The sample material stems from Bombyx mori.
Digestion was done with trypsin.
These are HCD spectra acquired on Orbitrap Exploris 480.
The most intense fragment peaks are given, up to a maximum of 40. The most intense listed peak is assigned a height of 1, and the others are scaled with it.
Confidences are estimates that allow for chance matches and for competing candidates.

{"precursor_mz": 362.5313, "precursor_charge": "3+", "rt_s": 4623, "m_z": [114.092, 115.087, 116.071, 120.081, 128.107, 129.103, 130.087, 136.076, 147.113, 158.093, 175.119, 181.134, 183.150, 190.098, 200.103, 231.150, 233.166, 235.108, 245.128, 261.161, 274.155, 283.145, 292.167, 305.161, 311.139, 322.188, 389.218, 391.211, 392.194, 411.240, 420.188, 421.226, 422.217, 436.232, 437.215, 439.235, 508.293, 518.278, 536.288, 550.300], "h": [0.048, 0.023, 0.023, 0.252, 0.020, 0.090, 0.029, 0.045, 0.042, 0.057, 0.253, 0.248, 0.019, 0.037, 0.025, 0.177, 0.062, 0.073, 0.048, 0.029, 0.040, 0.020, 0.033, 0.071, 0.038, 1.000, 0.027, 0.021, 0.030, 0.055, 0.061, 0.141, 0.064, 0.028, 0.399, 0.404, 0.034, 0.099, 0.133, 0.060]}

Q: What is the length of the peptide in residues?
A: Its length is 8 residues.

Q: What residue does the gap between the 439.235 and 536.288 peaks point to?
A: The gap equals 97.053 and corresponds to proline (P), which has a residue mass of 97.053.

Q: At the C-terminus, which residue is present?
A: The residue is arginine (R).

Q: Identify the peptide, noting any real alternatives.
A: KYFPLN[Deamidated]FR (99%)

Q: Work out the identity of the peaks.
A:
y2: 322.188
b3: 439.235
y3: 437.215
y1: 175.119
imm(F): 120.081
b3-H2O: 421.226
b4: 536.288
b4-H2O: 518.278
y2-NH3: 305.161
y3-NH3: 420.188
y4: 550.300
y1-NH3: 158.093
a3: 411.240
int. FP: 245.128
imm(Y): 136.076
b2-H2O: 274.155
int. YF: 311.139
a4: 508.293
b2: 292.167
int. YF-CO: 283.145

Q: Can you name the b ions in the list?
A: b2, b3 and b4.

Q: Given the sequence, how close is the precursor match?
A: With a calculated m/z of 362.5308, the error comes to +1.4 ppm.

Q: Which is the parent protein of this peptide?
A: Low molecular mass lipoprotein PBMHPC-23 (P09338), residues 98 to 105; number of other genes with the same peptide: 2.